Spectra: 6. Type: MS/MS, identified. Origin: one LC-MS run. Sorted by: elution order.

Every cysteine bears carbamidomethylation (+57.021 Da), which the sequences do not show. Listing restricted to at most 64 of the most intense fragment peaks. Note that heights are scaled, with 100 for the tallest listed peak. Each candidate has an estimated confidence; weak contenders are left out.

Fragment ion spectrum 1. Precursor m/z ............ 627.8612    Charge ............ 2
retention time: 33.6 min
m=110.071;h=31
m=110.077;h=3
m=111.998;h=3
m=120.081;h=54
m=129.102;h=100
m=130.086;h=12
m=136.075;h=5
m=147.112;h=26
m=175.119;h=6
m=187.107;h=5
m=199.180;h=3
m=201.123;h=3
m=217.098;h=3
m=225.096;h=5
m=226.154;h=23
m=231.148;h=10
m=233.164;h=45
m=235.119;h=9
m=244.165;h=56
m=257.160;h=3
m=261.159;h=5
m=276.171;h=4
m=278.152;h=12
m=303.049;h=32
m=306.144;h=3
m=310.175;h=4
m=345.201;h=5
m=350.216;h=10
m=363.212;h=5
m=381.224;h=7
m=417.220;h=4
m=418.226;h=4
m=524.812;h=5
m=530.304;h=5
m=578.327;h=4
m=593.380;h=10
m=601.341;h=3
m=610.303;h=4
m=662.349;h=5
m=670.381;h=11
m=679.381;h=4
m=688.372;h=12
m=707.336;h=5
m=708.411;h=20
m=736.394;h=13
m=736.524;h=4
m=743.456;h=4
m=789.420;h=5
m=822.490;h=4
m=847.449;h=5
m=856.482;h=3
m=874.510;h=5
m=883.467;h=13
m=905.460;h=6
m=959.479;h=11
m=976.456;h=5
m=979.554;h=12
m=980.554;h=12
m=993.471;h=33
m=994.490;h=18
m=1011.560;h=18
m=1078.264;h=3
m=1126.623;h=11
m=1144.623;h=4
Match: KFGTIN(deam)IVHPK - near certain, 99%
Annotation:
| m/z | ion |
|---|---|
| 110.071 | immonium H |
| 120.081 | immonium F |
| 129.102 | y1-18 |
| 130.086 | y1-17 |
| 147.112 | y1 |
| 226.154 | y2-18 |
| 244.165 | y2 |
| 276.171 | b2 |
| 306.144 | internal FGT |
| 350.216 | internal IVH |
| 363.212 | y3-18 |
| 381.224 | y3 |
| 593.380 | y5 |
| 662.349 | b6 |
| 979.554 | y9 |
| 980.554 | y9 13C |
| 1011.560 | b9 |
| 1126.623 | y10 |

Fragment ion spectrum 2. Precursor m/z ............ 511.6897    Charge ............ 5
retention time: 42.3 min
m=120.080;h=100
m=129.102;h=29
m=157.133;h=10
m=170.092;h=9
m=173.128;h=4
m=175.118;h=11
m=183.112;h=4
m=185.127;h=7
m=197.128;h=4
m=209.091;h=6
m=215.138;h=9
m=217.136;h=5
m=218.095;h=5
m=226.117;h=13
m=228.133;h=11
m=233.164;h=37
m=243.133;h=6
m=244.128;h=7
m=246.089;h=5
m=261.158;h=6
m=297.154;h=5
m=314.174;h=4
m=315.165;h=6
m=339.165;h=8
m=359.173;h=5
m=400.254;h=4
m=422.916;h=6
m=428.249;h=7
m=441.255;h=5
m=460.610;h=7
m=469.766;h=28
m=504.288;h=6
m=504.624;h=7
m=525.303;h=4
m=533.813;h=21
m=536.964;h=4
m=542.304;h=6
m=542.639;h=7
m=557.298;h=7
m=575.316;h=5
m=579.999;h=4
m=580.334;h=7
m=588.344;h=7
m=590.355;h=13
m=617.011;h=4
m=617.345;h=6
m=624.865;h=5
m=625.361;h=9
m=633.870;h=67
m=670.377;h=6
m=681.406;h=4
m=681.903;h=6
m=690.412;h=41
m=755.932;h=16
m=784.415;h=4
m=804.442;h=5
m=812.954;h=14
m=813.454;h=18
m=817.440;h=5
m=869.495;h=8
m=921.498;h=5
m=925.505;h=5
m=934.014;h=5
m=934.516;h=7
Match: FLDKALELNMLSLKGHRSVGGIR - near certain, 99%
Annotation:
| m/z | ion |
|---|---|
| 120.080 | immonium F |
| 157.133 | internal AL-28 |
| 175.118 | y1 |
| 185.127 | internal AL |
| 215.138 | internal LE-28 |
| 218.095 | internal NM-28 |
| 228.133 | internal LN |
| 233.164 | a2 |
| 243.133 | internal LE |
| 244.128 | b4-17(2+) |
| 246.089 | internal NM |
| 261.158 | b2 |
| 315.165 | internal DKA |
| 359.173 | internal LNM |
| 422.916 | y12(3+) |
| 428.249 | internal LDKA |
| 441.255 | y8(2+) |
| 460.610 | y13(3+) |
| 469.766 | y9(2+) |
| 525.303 | y10-17(2+) |
| 533.813 | y10(2+) |
| 542.304 | y15(3+) |
| 542.639 | y15(3+) 13C |
| 575.316 | b5 |
| 579.999 | y16(3+) |
| 580.334 | y16(3+) 13C |
| 588.344 | y6 |
| 590.355 | y11(2+) |
| 624.865 | y12-18(2+) |
| 625.361 | y12-17(2+) |
| 633.870 | y12(2+) |
| 681.406 | y13-18(2+) |
| 681.903 | y13-17(2+) |
| 690.412 | y13(2+) |
| 755.932 | y14(2+) |
| 804.442 | y15-17(2+) |
| 812.954 | y15(2+) |
| 813.454 | y15(2+) 13C |
| 817.440 | b7 |
| 869.495 | y16(2+) |
| 921.498 | y9-17 |
| 925.505 | y17-17(2+) |
| 934.014 | y17(2+) |
| 934.516 | y17(2+) 13C |

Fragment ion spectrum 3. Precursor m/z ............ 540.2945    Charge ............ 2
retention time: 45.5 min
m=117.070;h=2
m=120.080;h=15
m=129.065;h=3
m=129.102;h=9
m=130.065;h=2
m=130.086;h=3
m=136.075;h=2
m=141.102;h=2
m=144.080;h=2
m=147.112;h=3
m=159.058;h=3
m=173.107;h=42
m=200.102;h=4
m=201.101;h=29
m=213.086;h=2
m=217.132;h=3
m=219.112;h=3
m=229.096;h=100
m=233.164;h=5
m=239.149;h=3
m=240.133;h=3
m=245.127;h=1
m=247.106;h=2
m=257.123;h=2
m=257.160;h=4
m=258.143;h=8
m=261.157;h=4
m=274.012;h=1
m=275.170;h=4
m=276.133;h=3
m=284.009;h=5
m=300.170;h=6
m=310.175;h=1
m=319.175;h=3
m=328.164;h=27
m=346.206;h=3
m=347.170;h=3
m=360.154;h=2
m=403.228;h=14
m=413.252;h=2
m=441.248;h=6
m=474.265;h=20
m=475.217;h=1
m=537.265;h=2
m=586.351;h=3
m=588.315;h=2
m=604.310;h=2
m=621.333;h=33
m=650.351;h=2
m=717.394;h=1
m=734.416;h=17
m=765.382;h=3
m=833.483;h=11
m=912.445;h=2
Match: (ac)-FGVIFAGAQK - near certain, 99%
Annotation:
| m/z | ion |
|---|---|
| 120.080 | immonium F |
| 129.065 | internal AG |
| 129.102 | y1-18 |
| 130.086 | y1-17 |
| 147.112 | y1 |
| 200.102 | internal AQ |
| 219.112 | a2 |
| 229.096 | b2-18 |
| 233.164 | internal IF-28 |
| 247.106 | b2 |
| 257.123 | internal GAQ |
| 257.160 | y2-18 |
| 258.143 | y2-17 |
| 261.157 | internal IF |
| 275.170 | y2 |
| 276.133 | internal FAG |
| 328.164 | b3-18 |
| 346.206 | y3 |
| 347.170 | internal FAGA |
| 403.228 | y4 |
| 441.248 | b4-18 |
| 474.265 | y5 |
| 588.315 | b5-18 |
| 604.310 | y6-17 |
| 621.333 | y6 |
| 717.394 | y7-17 |
| 734.416 | y7 |
| 833.483 | y8 |

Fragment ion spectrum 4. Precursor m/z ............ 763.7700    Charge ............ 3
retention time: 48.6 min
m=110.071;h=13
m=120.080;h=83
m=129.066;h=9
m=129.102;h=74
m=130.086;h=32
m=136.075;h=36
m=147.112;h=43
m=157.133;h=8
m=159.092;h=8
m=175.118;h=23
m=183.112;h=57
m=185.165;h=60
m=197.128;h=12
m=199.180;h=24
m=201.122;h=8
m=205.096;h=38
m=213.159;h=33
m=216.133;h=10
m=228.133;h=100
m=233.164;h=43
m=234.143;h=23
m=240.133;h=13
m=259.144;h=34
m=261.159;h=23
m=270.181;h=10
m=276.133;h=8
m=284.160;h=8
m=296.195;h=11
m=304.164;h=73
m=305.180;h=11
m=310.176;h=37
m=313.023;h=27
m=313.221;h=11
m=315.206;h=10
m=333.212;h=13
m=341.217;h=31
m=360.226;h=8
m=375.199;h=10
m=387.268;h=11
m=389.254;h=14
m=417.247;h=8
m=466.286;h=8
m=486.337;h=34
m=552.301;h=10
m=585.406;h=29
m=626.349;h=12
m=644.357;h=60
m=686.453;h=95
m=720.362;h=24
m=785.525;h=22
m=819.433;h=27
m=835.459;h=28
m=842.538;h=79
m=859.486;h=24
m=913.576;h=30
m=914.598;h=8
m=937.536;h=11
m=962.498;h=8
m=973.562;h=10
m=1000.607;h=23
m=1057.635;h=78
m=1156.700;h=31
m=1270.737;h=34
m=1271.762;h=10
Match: FGVIFAGAQKNVGSAGVTVVIVR - near certain, 99%
Annotation:
| m/z | ion |
|---|---|
| 120.080 | immonium F |
| 175.118 | y1 |
| 205.096 | b2 |
| 228.133 | internal AGV |
| 270.181 | internal GVI |
| 276.133 | internal FAG |
| 304.164 | b3 |
| 360.226 | internal VIF |
| 387.268 | y3 |
| 389.254 | a4 |
| 417.247 | b4 |
| 486.337 | y4 |
| 585.406 | y5 |
| 686.453 | y6 |
| 785.525 | y7 |
| 842.538 | y8 |
| 913.576 | y9 |
| 1000.607 | y10 |
| 1057.635 | y11 |
| 1156.700 | y12 |
| 1270.737 | y13 |

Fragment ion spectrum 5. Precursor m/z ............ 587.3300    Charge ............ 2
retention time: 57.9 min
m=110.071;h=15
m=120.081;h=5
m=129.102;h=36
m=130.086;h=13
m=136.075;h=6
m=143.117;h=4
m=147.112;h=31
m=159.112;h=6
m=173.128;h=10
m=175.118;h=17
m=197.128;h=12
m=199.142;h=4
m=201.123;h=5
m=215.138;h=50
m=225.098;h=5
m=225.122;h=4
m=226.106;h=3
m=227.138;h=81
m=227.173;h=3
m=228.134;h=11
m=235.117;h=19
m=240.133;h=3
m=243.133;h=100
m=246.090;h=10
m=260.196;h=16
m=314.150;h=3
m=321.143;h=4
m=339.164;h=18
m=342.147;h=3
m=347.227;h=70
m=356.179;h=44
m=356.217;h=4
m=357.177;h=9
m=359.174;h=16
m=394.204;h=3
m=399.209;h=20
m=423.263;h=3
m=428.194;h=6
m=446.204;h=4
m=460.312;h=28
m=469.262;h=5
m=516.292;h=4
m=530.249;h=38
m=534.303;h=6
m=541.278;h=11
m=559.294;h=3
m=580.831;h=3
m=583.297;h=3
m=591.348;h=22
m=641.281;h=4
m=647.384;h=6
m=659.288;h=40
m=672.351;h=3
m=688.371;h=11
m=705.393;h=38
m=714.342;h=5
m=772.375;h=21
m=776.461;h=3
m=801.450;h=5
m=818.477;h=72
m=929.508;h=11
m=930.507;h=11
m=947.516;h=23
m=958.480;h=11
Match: (ac)-ALELNMLSLK - near certain, 99%
Annotation:
| m/z | ion |
|---|---|
| 129.102 | y1-18 |
| 130.086 | y1-17 |
| 147.112 | y1 |
| 173.128 | internal LS-28 |
| 199.142 | a2 |
| 201.123 | internal LS |
| 215.138 | internal LE-28 |
| 225.122 | internal LE-18 |
| 227.138 | b2 |
| 228.134 | internal LN |
| 243.133 | internal LE |
| 246.090 | internal NM |
| 260.196 | y2 |
| 339.164 | internal ELN-18 |
| 347.227 | y3 |
| 356.179 | b3 |
| 356.217 | internal LEL |
| 357.177 | internal ELN |
| 359.174 | internal LNM |
| 446.204 | internal NMLS |
| 460.312 | y4 |
| 469.262 | b4 |
| 591.348 | y5 |
| 688.371 | y6-17 |
| 705.393 | y6 |
| 714.342 | b6 |
| 801.450 | y7-17 |
| 818.477 | y7 |
| 929.508 | y8-18 |
| 930.507 | y8-18 13C |
| 947.516 | y8 |

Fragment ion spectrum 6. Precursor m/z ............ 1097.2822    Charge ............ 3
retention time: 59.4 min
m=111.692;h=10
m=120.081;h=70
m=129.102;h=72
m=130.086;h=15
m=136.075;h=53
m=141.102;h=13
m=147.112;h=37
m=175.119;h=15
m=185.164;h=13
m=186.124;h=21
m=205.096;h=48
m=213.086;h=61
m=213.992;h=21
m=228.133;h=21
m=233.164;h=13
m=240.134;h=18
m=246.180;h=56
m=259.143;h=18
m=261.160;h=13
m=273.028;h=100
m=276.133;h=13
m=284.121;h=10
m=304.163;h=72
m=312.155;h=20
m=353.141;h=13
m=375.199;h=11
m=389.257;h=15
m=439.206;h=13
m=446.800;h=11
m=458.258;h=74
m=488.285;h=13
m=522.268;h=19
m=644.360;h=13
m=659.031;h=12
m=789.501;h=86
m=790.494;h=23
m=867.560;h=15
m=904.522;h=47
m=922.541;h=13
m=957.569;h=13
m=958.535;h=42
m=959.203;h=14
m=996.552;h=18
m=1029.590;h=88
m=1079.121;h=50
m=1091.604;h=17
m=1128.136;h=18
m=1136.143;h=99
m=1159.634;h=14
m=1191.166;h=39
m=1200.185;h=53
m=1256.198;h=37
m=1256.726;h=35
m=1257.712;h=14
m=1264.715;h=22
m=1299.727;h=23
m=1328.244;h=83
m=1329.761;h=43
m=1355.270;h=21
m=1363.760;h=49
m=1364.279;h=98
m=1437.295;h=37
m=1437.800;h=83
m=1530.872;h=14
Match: FGVIFAGAQKNVGSAGVTVVIVRDDLLGFALR - very likely, 90%
Annotation:
| m/z | ion |
|---|---|
| 120.081 | immonium F |
| 175.119 | y1 |
| 205.096 | b2 |
| 228.133 | internal AGV |
| 233.164 | internal IF-28 |
| 261.160 | internal IF |
| 276.133 | internal FAG |
| 304.163 | b3 |
| 789.501 | y7 |
| 904.522 | y8 |
| 957.569 | y18(2+) |
| 1029.590 | y20(2+) |
| 1079.121 | y21(2+) |
| 1091.604 | parent-17(3+) |
| 1136.143 | b23(2+) |
| 1191.166 | y23-18(2+) |
| 1200.185 | y23(2+) |
| 1256.726 | y11-18 |
| 1299.727 | y25(2+) |
| 1328.244 | y26(2+) |
| 1355.270 | b27-18(2+) |
| 1363.760 | y27(2+) |
| 1364.279 | b27(2+) |
| 1437.295 | y28(2+) |
| 1437.800 | y28(2+) 13C |

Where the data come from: Source organism: Homo sapiens. The digest was prepared with trypsin. Method used for fragmentation: HCD.